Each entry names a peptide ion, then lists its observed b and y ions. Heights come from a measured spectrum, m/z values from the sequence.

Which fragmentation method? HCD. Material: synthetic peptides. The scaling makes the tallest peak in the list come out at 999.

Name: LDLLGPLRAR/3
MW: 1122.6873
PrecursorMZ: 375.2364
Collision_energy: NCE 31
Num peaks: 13
175.119 120 y1
229.118 200 b2
246.156 30 y2
306.701 60 y5^2
335.211 440 y6^2
342.202 30 b3
391.753 500 y7^2
439.777 10 b8^2
448.295 999 y8^2
505.809 819 y9^2
612.394 20 y5
669.415 100 y6
782.500 30 y7

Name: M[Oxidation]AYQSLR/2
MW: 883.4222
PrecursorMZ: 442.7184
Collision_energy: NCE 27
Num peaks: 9
175.119 160 y1
219.080 370 b2
288.203 80 y2
333.682 80 y5^2
375.235 480 y3
382.143 200 b3
503.294 699 y4
666.357 999 y5
737.394 350 y6

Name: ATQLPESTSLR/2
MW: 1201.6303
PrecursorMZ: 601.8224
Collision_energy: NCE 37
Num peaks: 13
173.092 30 b2
175.119 50 y1
288.203 10 y2
301.151 80 b3
375.235 10 y3
395.209 60 y7^2
414.235 20 b4
476.283 20 y4
563.315 120 y5
692.357 60 y6
789.410 999 y7
902.494 150 y8
1030.553 40 y9

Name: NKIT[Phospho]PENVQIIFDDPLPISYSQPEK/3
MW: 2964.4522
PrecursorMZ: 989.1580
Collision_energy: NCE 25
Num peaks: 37
147.113 30 y1
373.208 280 y3
376.185 40 y6^2
501.267 30 y4
524.769 320 y9^2
552.758 180 b9^2
588.299 120 y5
609.300 320 b10^2
629.838 240 y11^2
665.842 190 b11^2
687.351 100 y12^2
739.376 40 b12^2
751.362 70 y6
796.890 80 b13^2
818.399 120 y14^2
838.394 230 y7
854.403 240 b14^2
874.941 60 y15^2
877.382 30 b7
902.930 120 b15^2
951.478 60 y8
959.471 110 b16^2
976.450 90 b8
1048.531 999 y9
1064.540 60 b18^2
1104.509 220 b9
1161.615 120 y10
1215.115 40 y21^2
1217.593 270 b10
1258.668 460 y11
1297.133 70 b22^2
1330.677 160 b11
1373.695 140 y12
1488.722 180 y13
1635.790 160 y14
1707.799 120 b14
1917.936 40 b16

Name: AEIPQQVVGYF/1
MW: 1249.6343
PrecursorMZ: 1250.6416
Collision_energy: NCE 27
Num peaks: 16
201.087 30 b2
314.171 60 b3
329.150 20 y2
411.224 10 b4
485.239 40 y4
539.282 50 b5
584.308 30 y5
667.341 340 b6
712.366 120 y6
766.409 769 b7
840.425 10 y7
865.478 450 b8
922.499 180 b9
937.478 999 y8
1050.562 140 y9
1085.563 220 b10

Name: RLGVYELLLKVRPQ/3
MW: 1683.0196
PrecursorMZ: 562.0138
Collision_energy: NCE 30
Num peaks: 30
147.076 50 y1
244.129 150 y2
295.176 10 b5^2
314.200 190 y5^2
359.698 140 b6^2
370.742 300 y6^2
400.230 160 y3
416.240 190 b7^2
426.282 140 b4
427.285 220 y7^2
472.782 60 b8^2
483.827 280 y8^2
499.299 859 y4
529.324 20 b9^2
548.348 20 y9^2
589.346 200 b5
627.394 999 y5
629.880 10 y10^2
642.906 40 b11^2
707.924 30 y12^2
718.388 889 b6
720.956 80 b12^2
740.478 869 y6
764.466 30 y13^2
831.472 729 b7
853.562 260 y7
944.556 420 b8
966.646 40 y8
1057.641 180 b9
1095.688 10 y9

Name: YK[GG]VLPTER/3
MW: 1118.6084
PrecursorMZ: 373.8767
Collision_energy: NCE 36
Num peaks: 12
136.074 400 immonium Y
175.119 599 y1
251.635 90 y4^2
304.162 150 y2
358.211 30 b5^2
405.209 440 y3
406.208 220 b2
502.262 999 y4
505.277 340 b3
615.346 60 y5
618.361 20 b4
714.414 40 y6

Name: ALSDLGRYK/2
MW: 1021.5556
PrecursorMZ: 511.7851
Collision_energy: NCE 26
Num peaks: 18
147.113 30 y1
185.128 370 b2
272.160 70 b3
310.176 30 y2
318.695 40 y5^2
376.208 40 y6^2
387.187 110 b4
419.725 579 y7^2
466.277 20 y3
476.267 230 y8^2
500.271 30 b5
523.299 270 y4
636.383 270 y5
713.394 30 b7
751.410 210 y6
838.442 999 y7
876.457 40 b8
951.526 20 y8

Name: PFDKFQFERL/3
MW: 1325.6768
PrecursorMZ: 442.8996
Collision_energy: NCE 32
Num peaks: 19
132.102 70 y1
245.128 130 b2
282.661 20 y4^2
288.203 170 y2
318.163 40 b5^2
360.155 150 b3
417.246 240 y3
484.272 380 y7^2
488.250 60 b4
520.248 90 b8^2
541.785 330 y8^2
564.314 779 y4
598.298 20 b9^2
615.319 480 y9^2
635.319 30 b5
692.373 739 y5
839.441 999 y6
967.536 140 y7
1082.563 70 y8

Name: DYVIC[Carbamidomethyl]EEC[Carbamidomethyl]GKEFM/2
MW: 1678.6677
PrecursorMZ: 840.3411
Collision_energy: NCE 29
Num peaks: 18
150.058 210 y1
279.098 999 b2
297.127 290 y2
378.166 839 b3
491.250 100 b4
554.264 40 y4
595.220 60 y9^2
611.286 140 y5
627.760 40 b10^2
651.762 50 y10^2
692.281 40 b11^2
771.316 120 y6
780.323 40 b6
900.359 80 y7
1029.402 140 y8
1189.432 340 y9
1302.516 210 y10
1383.556 160 b11

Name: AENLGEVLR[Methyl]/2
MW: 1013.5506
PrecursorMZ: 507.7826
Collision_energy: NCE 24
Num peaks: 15
189.135 40 y1
201.087 280 b2
302.219 60 y2
315.130 380 b3
350.721 20 y6^2
401.287 120 y3
407.743 110 y7^2
428.214 120 b4
472.264 20 y8^2
485.235 20 b5
530.330 110 y4
587.351 999 y5
614.278 10 b6
700.435 180 y6
814.478 360 y7

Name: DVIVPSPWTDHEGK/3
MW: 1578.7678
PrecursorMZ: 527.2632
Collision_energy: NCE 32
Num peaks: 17
147.113 50 y1
204.134 80 y2
215.103 500 b2
328.187 290 b3
333.177 40 y3
436.698 30 y7^2
470.236 130 y4
485.225 999 y8^2
528.741 230 y9^2
577.267 749 y10^2
585.263 60 y5
626.801 180 y11^2
686.310 160 y6
872.390 110 y7
969.442 420 y8
1056.474 110 y9
1153.527 180 y10

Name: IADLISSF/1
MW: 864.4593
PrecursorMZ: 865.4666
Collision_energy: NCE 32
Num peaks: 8
166.086 30 y1
185.128 60 b2
253.118 50 y2
300.155 999 b3
340.150 20 y3
413.239 450 b4
453.234 10 y4
526.324 40 b5

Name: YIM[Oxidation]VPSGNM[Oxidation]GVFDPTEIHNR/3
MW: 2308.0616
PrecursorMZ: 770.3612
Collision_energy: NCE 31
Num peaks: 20
175.119 140 y1
277.155 230 b2
289.162 100 y2
424.190 709 b3
426.221 180 y3
433.728 180 y7^2
491.241 40 y8^2
523.258 80 b4
539.305 120 y4
668.347 90 y5
769.395 80 y6
801.870 40 y14^2
845.386 30 y15^2
866.448 999 y7
878.408 40 b8
893.912 410 y16^2
981.475 160 y8
1128.543 330 y9
1227.612 60 y10
1284.633 80 y11